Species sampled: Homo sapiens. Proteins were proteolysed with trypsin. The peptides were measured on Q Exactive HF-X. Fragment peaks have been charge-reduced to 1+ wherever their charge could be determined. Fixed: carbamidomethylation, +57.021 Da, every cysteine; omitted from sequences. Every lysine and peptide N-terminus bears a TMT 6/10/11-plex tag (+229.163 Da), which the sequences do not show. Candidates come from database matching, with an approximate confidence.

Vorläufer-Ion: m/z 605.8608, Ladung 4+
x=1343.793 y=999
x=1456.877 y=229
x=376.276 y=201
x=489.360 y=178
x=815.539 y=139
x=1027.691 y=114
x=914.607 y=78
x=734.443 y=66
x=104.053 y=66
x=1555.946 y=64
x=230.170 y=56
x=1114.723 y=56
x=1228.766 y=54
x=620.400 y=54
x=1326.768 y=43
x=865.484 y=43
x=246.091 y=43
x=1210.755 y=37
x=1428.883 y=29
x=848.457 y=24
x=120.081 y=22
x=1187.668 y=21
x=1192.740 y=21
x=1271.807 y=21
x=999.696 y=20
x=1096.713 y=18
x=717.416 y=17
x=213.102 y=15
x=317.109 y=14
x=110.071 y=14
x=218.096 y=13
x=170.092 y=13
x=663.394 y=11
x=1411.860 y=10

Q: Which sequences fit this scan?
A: KLDVLSNDLVMNMLK (high)

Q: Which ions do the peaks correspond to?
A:
m/z 104.053: imm. M
m/z 218.096: int. MN-CO
m/z 230.170: intact tag
m/z 246.091: int. MN
m/z 317.109: int. SND
m/z 376.276: y1
m/z 489.360: y2
m/z 620.400: y3
m/z 663.394: b8-H2O^2+
m/z 717.416: y4-NH3
m/z 734.443: y4
m/z 815.539: b3
m/z 848.457: y5-NH3
m/z 865.484: y5
m/z 914.607: b4
m/z 999.696: a5
m/z 1027.691: b5
m/z 1096.713: b6-H2O
m/z 1114.723: b6
m/z 1210.755: b7-H2O
m/z 1228.766: b7
m/z 1326.768: b8-NH3
m/z 1343.793: b8
m/z 1428.883: a9
m/z 1456.877: b9
m/z 1555.946: b10